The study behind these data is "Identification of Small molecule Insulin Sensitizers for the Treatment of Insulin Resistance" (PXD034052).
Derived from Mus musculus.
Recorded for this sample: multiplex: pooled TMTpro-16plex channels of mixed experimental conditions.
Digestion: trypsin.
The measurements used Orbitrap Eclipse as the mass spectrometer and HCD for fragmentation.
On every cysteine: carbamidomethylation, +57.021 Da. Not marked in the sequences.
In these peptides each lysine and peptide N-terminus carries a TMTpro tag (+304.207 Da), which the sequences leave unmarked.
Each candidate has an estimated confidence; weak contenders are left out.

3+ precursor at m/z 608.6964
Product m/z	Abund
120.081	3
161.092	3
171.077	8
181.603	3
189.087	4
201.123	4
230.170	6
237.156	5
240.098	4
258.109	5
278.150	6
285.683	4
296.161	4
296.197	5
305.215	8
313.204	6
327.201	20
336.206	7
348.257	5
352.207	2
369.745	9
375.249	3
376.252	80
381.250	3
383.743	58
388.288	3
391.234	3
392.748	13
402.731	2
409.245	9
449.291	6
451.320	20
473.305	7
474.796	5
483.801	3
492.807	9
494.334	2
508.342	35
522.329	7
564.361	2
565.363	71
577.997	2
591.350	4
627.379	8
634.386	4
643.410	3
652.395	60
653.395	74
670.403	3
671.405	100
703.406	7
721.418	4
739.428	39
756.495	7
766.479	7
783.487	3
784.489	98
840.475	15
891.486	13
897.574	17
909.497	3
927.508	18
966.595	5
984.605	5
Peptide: APPTLLSTSSGGK
How sure: 0.99
Modifications: only the fixed ones; Monoisotopic mass: 1823.0650 Da; Intensity explained: 76%; From protein: Smoothelin (Smtn, Q921U8); Residues: 492-504; Taxon: Mus musculus; Residues whose order the peaks leave open: P3-T4
Ions assigned: {"y1": 451.32, "y2": 508.34, "y3": 565.36, "y4": 652.40, "y5": 739.43, "y6": 840.48, "y7": 927.51, "b1": 376.25, "b2": 473.31, "b4": 671.41, "b5": 784.49, "b6": 897.57, "b7": 984.61, "y4-H2O": 634.39, "y5-H2O": 721.42, "y7-H2O": 909.50, "b4-H2O": 653.40, "b5-H2O": 766.48, "b7-H2O": 966.60, "a1": 348.26, "a4": 643.41, "a5": 756.50, "internal ST-CO": 161.09, "internal ST-H2O": 171.08, "internal ST": 189.09, "internal LS": 201.12, "internal PPT-H2O": 278.15, "internal PPT": 296.16, "internal PPTL": 409.25, "internal PPTLL": 522.33, "whole tag": 305.22}